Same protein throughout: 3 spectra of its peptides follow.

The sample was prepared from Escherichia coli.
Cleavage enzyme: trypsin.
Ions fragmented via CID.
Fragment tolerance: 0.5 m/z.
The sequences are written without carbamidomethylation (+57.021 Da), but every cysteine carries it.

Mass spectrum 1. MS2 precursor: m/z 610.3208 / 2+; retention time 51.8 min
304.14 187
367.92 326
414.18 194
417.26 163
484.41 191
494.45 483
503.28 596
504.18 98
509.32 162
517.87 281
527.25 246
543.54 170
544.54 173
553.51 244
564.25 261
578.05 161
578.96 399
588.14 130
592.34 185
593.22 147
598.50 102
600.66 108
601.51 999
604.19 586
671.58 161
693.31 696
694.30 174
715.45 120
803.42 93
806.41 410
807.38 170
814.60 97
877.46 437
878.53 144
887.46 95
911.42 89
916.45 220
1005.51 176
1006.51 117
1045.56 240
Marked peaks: [(304.14, "y2 +ER"), (417.26, "y3 +L"), (564.25, "y4 +M[Oxidation]"), (693.31, "y5 +E"), (806.41, "y6 +L"), (877.46, "y7 +A"), (1005.51, "y8 +Q"), (503.28, "y8^2"), (414.18, "b4"), (527.25, "b5 +L"), (803.42, "b7 +EM[Oxidation]"), (916.45, "b8 +L"), (1045.56, "b9 +E"), (509.32, "b5-H2O"), (601.51, "prec-H2O^2"), (694.30, "y5 13C"), (807.38, "y6 13C"), (878.53, "y7 13C"), (1006.51, "y8 13C")]
Peptide matches:
  LTQALEM[Oxidation]LER | 0.99

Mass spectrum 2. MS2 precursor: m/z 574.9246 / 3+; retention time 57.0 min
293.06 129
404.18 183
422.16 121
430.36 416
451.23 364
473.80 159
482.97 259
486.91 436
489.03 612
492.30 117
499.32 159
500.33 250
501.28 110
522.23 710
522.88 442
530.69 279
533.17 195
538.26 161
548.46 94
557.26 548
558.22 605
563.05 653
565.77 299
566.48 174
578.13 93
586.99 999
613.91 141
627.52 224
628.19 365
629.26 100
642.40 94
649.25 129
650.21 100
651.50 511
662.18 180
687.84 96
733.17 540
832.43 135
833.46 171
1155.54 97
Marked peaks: [(451.23, "y3 +EFR"), (430.36, "y7^2"), (486.91, "y8^2 +L"), (522.23, "y9^2 +A"), (586.99, "y10^2 +E"), (651.50, "y11^2 +E"), (733.17, "y12^2 +Y"), (489.03, "y12^3"), (422.16, "b3 +EEY"), (642.40, "y11-H2O^2"), (404.18, "b3-H2O"), (662.18, "b5-H2O"), (492.30, "b8-H2O^2"), (533.17, "b4-H2O or y4-NH3"), (1155.54, "b10-H2O or y10-NH3")]
Peptide matches:
  EEYEEALHDGVEFR | 0.99

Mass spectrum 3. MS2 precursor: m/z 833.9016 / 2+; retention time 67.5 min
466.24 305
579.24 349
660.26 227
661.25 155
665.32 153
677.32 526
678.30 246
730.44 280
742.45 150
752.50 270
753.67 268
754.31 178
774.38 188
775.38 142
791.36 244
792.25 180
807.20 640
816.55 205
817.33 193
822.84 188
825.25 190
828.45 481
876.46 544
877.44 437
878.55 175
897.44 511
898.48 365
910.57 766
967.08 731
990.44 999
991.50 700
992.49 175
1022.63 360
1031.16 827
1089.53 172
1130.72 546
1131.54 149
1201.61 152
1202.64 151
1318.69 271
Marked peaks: [(466.24, "y3 +YQR"), (579.24, "y4 +I"), (876.46, "y7 +PAE"), (990.44, "y8 +N"), (1089.53, "y9 +V"), (752.50, "y12^2 +WNN"), (677.32, "b5"), (791.36, "b6 +N"), (1201.61, "b10"), (660.26, "b5-NH3"), (774.38, "b6-NH3"), (678.30, "b5 13C"), (991.50, "y8 13C")]
Peptide matches:
  YWNNVNPAEIYQR | 0.99

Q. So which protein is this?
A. Putative oxidoreductase YgfK (ygfK, Q8XD75).

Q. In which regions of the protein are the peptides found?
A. LTQALEMLER (290-299), EEYEEALHDGVEFR (722-735), YWNNVNPAEIYQR (861-873).

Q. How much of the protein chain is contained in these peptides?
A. The covered part amounts to 37 of 1032 residues (4%).